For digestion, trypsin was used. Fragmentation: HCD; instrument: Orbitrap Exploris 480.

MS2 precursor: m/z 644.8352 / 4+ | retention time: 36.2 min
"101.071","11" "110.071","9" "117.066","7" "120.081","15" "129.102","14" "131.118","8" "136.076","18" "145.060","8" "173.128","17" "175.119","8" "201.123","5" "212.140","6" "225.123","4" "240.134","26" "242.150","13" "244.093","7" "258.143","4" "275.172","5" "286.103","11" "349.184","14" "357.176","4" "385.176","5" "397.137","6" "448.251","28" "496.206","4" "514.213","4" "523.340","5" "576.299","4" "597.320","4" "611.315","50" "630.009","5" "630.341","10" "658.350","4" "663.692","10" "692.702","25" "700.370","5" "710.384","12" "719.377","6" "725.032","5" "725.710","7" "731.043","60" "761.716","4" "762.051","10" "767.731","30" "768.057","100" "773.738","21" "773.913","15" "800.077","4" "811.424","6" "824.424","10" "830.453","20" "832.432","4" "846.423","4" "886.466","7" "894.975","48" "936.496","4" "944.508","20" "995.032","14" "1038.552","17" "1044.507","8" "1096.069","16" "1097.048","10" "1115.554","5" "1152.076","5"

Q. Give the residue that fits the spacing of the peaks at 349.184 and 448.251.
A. The match is valine (V): gap 99.067, residue mass 99.068.

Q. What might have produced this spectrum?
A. GSLQDSTVELFRKAGYNVYVSSR (almost certain)

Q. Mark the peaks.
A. 101.071: immonium Q, 117.066: a2, 120.081: immonium F, 136.076: immonium Y, 145.060: b2, 173.128: internal SL-CO, 175.119: y1, 201.123: internal SL, 240.134: b3-H2O, 242.150: internal LQ, 244.093: internal QD, 258.143: b3, 349.184: y3, 357.176: internal LQD, 448.251: y4, 611.315: y5, 630.009: y16(3+), 630.341: y16(3+) isotope, 663.692: y17(3+), 692.702: y18(3+), 700.370: y12(2+), 710.384: y6, 731.043: y19(3+), 773.738: y20(3+), 773.913: y13(2+), 811.424: y21(3+), 824.424: y7, 830.453: y14(2+), 886.466: y15-NH3(2+), 894.975: y15(2+), 944.508: y16(2+), 995.032: y17(2+), 1038.552: y18(2+), 1044.507: y9, 1096.069: y19(2+), 1115.554: y10

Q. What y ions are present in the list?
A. y1, y3, y4, y5, y6, y7, y9, y10, y12, y13, y14, y15, y16, y17, y18, y19, y20 and y21.

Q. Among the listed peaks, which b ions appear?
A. b2 and b3.

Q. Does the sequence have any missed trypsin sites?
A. missed=2; after R12 and K13.

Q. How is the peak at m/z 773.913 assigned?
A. You are looking at y13(2+) at m/z 773.913, which corresponds to the last 13 residues (FRKAGYNVYVSSR), charge 2+.